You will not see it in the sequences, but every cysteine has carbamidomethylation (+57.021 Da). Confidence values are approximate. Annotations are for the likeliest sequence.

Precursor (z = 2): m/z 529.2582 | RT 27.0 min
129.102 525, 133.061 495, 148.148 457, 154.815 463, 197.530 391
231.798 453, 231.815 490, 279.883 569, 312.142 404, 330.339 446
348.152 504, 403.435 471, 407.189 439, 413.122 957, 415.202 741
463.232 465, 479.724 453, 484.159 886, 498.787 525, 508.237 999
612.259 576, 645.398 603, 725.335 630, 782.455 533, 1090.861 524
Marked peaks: 413.12: b3; 463.23: y8-NH3++; 484.16: b4; 612.26: b5; 645.40: y6; 725.34: b6; 782.46: y7
Possible identities: {"DCHAKISQV": "99%"}
Mods: only the fixed ones; Calculated mass: 1056.5022 Da; Error: -0.4 ppm; Explained intensity: 33%; Cleavages seen: 5 of 8; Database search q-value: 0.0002; Source protein: Ras GTPase-activating protein-binding protein 2 (LOC113493164, A0A7E5VES6); Stretches of unproven order: D1-C2, S7-V9

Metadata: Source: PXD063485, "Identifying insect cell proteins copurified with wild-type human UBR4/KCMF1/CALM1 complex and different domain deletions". The sample under study is from Trichoplusia ni. Sample details: strain: High Five cells; material: purified recombinant human UBR4/KCMF1/CALM1 complex with copurified insect proteins; extract: HisTrap affinity and size-exclusion purification. Protease used: Asp-N. The mass spectrometer used was Orbitrap Exploris 480, with HCD as the fragmentation method.